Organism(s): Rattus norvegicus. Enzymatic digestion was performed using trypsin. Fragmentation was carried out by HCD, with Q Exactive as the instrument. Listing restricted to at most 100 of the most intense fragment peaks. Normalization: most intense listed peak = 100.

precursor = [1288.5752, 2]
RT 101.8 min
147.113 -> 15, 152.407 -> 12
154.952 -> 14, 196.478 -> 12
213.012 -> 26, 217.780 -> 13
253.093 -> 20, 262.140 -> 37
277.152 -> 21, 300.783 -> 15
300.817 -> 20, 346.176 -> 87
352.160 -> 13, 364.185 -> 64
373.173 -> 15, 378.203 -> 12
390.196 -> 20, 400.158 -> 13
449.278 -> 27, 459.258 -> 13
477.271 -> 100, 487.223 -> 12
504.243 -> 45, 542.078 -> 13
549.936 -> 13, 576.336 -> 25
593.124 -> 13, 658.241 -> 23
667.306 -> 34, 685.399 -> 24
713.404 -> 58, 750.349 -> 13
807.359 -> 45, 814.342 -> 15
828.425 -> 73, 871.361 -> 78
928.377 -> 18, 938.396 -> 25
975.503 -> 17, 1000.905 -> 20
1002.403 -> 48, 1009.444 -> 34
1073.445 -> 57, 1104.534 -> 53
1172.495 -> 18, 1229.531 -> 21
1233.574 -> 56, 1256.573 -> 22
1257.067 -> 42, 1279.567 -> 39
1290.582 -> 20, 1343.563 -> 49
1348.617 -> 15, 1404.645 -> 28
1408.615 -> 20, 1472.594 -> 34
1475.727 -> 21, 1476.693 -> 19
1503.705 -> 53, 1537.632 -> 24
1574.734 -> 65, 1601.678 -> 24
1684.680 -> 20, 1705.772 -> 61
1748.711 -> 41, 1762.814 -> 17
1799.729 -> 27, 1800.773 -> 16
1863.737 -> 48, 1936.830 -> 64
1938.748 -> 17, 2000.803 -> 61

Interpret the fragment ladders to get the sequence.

The precursor has m/z 1288.5752 and charge 2+, which gives a neutral mass of 2575.136 Da.

Series: y; read from: C-terminus; start: water plus a proton (19.018):
y1 147.113: +128.095 = K
y2 262.140: +115.027 = D
y3 390.196: +128.056 = Q
y4 504.243: +114.047 = N
y5 667.306: +163.063 = Y
y6 814.342: +147.036 = M(+15.99)
y7 871.361: +57.019 = G
y8 1002.403: +131.042 = M
y9 1073.445: +71.042 = A
y10 1172.495: +99.050 = V
y11 1229.531: +57.036 = G
y? 1343.563: +114.032 = perhaps N, or G + G
y? 1472.594: +129.031 = E
y? 1748.711: +276.117 = possibly E + F
y? 1863.737: +115.026 = D
y? 2000.803: +137.066 = H
Last y ion to MH+: 575.34 = an unresolved gap

b series, N-terminal residue first, counted from a proton (1.007):
b? 364.185: +363.178 = an unresolved gap
b? 477.271: +113.086 = L/I
b? 576.336: +99.065 = V
b? 713.404: +137.068 = H
b? 828.425: +115.021 = D
b? 975.503: +147.078 = F
b? 1104.534: +129.031 = E
b? 1233.574: +129.040 = E
b? 1290.582: +57.008 = G
b? 1404.645: +114.063 = an unresolved gap
b? 1503.705: +99.060 = V
b? 1574.734: +71.029 = A
b? 1705.772: +131.038 = M

Across the two ladders, b 1290.582 to the complement of y 1229.531: 57.04 = G

Result: [363.178]LVHDFEEGGGVAMGM[Oxidation]YNQDK, incomplete where a mass is shown. L = Leu or Ile.

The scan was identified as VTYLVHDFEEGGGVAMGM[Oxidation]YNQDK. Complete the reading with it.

The gap of 363.178 is VTY, calculated 363.179.
The whole peptide comes to 2575.136 Da, against 2575.136 measured.

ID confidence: 99%
Peak annotations: 147.113: y1; 253.093: HD internal; 262.140: y2; 277.152: YL internal; 346.176: b3-H2O; 352.160: VHD internal; 364.185: b3; 373.173: y3-NH3; 378.203: TYL internal; 390.196: y3; 449.278: a4; 459.258: b4-H2O; 477.271: b4; 487.223: y4-NH3; 504.243: y4; 576.336: b5; 667.306: y5; 685.399: a6; 713.404: b6; 807.359: y7-CH4SO; 814.342: y6; 828.425: b7; 871.361: y7; 975.503: b8; 1000.905: y18 2+; 1002.403: y8; 1009.444: y9-CH4SO; 1073.445: y9; 1104.534: b9; 1172.495: y10; 1229.531: y11; 1233.574: b10; 1256.573: prec-CH4SO 2+; 1257.067: prec-CH4SO 2+ isotope; 1279.567: prec-H2O 2+; 1290.582: b11; 1343.563: y13; 1404.645: b13; 1408.615: y14-CH4SO; 1472.594: y14; 1503.705: b14; 1574.734: b15; 1601.678: y15; 1705.772: b16; 1748.711: y16; 1762.814: b17; 1863.737: y17; 2000.803: y18